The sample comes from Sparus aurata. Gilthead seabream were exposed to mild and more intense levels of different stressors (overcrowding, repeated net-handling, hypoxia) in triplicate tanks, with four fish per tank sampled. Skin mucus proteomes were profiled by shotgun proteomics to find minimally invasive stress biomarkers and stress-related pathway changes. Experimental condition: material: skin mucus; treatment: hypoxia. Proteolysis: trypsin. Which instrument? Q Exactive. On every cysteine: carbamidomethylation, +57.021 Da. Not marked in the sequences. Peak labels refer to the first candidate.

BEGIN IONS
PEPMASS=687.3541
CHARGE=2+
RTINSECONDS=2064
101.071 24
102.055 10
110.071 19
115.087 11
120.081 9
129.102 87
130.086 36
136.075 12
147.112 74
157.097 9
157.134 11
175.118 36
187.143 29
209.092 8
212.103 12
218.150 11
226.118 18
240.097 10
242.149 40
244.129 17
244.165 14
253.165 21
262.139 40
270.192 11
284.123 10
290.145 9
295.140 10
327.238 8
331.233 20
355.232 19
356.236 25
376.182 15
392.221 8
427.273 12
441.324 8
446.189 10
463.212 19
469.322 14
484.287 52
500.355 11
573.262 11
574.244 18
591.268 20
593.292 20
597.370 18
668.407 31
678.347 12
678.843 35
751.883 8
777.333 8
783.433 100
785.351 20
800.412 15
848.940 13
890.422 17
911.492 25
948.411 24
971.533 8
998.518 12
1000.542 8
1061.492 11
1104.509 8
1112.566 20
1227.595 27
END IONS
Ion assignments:
101.071 imm Q
129.102 y1-H2O
130.086 y1-NH3
147.112 y1
244.129 y2-H2O
253.165 b2-NH3
262.139 y2
270.192 b2
376.182 y3
392.221 b7 2+
446.189 y4-NH3
463.212 y4
484.287 b4
573.262 y5-H2O
574.244 y5-NH3
591.268 y5
597.370 b5
668.407 b6
678.347 precursor-H2O 2+
678.843 precursor-NH3 2+
777.333 y7
783.433 b7
890.422 y8
911.492 b8
998.518 b9
1104.509 y10
1112.566 b10
1227.595 b11
Best hit: IRVDIADQSNDK
Confidence in the match: 99%
Other contenders: nothing close
Formula: C56H96N18O22 | Calculated mass: 1372.6947 Da | Matched intensity: 60% | Cleavages seen: 9 of 11 | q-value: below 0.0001 | Source protein: Eukaryotic translation initiation factor 4B (EIF4B, A0A671XHA2) | Protein positions: 168-179 | Organism: Sparus aurata